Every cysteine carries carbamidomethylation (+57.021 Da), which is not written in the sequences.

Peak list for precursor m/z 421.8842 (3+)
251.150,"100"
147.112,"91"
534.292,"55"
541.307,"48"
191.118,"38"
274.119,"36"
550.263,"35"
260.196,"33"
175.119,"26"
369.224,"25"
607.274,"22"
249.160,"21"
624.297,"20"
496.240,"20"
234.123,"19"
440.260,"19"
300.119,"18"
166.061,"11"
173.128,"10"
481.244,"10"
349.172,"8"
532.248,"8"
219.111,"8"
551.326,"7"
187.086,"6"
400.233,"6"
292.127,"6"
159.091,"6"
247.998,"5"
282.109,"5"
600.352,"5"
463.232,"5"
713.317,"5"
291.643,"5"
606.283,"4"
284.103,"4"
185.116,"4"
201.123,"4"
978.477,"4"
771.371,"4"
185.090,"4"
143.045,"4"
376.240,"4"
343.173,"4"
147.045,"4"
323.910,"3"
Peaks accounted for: 147.112 y1, 251.150 b2, 260.196 y2, 282.109 int(PDS-H2O), 292.127 int(YQ), 300.119 int(PDS), 463.232 b4, 532.248 b5-H2O, 534.292 y4-NH3, 550.263 b5, 551.326 y4, 713.317 b6
Call: LHPDSYQYLK, probability 0.99
Modifications: none | Formula: C59H86N14O17 | Share of listed intensity explained: 47% | Cleavages seen: 6 of 9 | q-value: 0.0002 | Source protein: Moesin/ezrin/radixin homolog 1 (frm-3, O17905) | Taxon: Caenorhabditis elegans | Residues the ladder does not order: L1-H2, P3-D4, Q7-Y8

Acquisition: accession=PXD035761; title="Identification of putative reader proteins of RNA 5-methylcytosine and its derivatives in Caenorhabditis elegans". Source species: Caenorhabditis elegans. Sample details: material: whole worm lysate, RNA bait pulldown; time: gravid adult; medium: NGM plates with E. coli HB101. The protease here was trypsin. MS instrument: Q Exactive. Fragment m/z values are singly charged equivalents where a charge could be assigned, and as recorded otherwise.